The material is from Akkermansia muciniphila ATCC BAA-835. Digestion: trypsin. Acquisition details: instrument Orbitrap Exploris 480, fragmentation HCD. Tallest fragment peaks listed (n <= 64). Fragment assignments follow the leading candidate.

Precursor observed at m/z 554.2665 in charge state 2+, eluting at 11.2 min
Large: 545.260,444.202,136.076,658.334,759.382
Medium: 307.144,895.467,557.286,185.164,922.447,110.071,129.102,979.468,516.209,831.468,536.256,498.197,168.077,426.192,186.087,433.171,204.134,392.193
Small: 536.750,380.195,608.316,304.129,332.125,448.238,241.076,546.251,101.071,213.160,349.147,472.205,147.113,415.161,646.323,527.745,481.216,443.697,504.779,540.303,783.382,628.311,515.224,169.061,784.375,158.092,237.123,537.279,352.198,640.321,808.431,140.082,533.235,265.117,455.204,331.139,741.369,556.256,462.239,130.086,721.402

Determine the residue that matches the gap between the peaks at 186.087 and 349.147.
Difference 163.060, in line with tyrosine (Y) (residue mass 163.063).

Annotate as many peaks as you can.
147.11,y1
204.13,y2
307.14,y3
444.20,y4
557.29,y5
658.33,y6
759.38,y7
380.20,y7 2+
922.45,y8
979.47,y9
186.09,b2
349.15,b3
481.22,b9 2+
129.10,y1-H2O
130.09,y1-NH3
426.19,y4-H2O
640.32,y6-H2O
741.37,y7-H2O
168.08,b2-H2O
169.06,b2-NH3
331.14,b3-H2O
332.13,b3-NH3
433.17,b4-NH3
533.24,b5-H2O
646.32,b6-H2O
783.38,b7-H2O
392.19,b7-H2O 2+
443.70,b8-H2O 2+
472.21,b9-H2O 2+
101.07,a1
158.09,a2
545.26,parent-H2O 2+
237.12,int(YT-CO)
241.08,int(HC)
265.12,int(YT)
352.20,int(TIH)
455.20,int(TIHC)
110.07,imm. H
136.08,imm. Y

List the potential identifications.
QGYTTIHCGK [firm]